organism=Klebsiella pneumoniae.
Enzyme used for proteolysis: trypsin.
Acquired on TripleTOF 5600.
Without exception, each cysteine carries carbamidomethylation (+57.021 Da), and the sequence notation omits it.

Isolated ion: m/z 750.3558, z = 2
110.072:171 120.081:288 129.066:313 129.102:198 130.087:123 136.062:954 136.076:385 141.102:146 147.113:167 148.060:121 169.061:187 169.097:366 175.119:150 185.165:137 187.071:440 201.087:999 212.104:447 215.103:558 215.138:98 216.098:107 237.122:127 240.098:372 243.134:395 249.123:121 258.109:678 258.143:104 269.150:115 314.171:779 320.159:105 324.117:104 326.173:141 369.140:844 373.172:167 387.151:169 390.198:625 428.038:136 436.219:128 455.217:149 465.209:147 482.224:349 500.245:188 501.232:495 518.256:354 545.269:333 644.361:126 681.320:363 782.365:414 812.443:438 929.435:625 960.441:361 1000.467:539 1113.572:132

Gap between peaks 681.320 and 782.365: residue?
The residue matching the gap of 101.045 is threonine (T), residue mass 101.048.

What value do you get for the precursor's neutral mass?
Neutral mass = 2 × (m/z − 1.00728) = 1498.697 Da.

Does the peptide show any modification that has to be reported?
Nope.

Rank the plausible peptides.
- EGAELAFTYQNEK 0.99

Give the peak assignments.
120.081 (imm F), 129.066 (int. GA), 129.102 (y1-18), 130.087 (y1-17), 136.076 (imm Y), 147.113 (y1), 169.061 (b2-18), 187.071 (b2), 201.087 (int. AE), 215.138 (int. EL-28), 240.098 (b3-18), 243.134 (int. EL), 249.123 (int. FT), 258.109 (b3), 258.143 (y2-18), 314.171 (int. AEL), 320.159 (int. AFT), 369.140 (b4-18), 373.172 (y3-17), 387.151 (b4), 390.198 (y3), 482.224 (b5-18), 500.245 (y4-18), 501.232 (y4-17), 518.256 (y4), 681.320 (y5), 782.365 (y6), 929.435 (y7), 1000.467 (y8)

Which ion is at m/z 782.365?
The annotation at m/z 782.365 is y6, which stands for the last 6 residues (TYQNEK), charge 1+.

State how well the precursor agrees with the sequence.
The m/z calculates to 750.3543, so the error is +2.0 ppm.